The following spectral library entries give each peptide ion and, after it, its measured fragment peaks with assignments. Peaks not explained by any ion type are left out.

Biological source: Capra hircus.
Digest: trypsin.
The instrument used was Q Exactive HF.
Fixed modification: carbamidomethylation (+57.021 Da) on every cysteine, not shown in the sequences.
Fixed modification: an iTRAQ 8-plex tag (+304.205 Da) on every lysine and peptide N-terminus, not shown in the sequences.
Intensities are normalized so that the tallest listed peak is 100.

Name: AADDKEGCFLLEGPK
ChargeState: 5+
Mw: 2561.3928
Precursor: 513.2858
mzs: [102.055, 133.043, 274.689, 303.199, 305.211, 365.129, 376.248, 447.285, 451.316, 548.371, 555.323, 562.311, 605.392, 619.840, 648.354, 648.856, 677.342, 716.421, 728.370, 734.428, 801.908]
intensities: [38, 22, 68, 13, 90, 8, 55, 16, 100, 23, 42, 17, 22, 17, 13, 13, 24, 8, 24, 12, 14]
assignment: ["Imm-E", "Imm-C(cam)", "y2 2+", "y3 2+", "whole tag", "int GCF", "b1", "b2", "y1", "y2", "b5 2+", "b3", "y3", "b6 2+", "b7 2+", "b7 2+ isotope", "b4", "y4-H2O", "b8 2+", "y4", "b9 2+"]
Confidence in the match: almost certain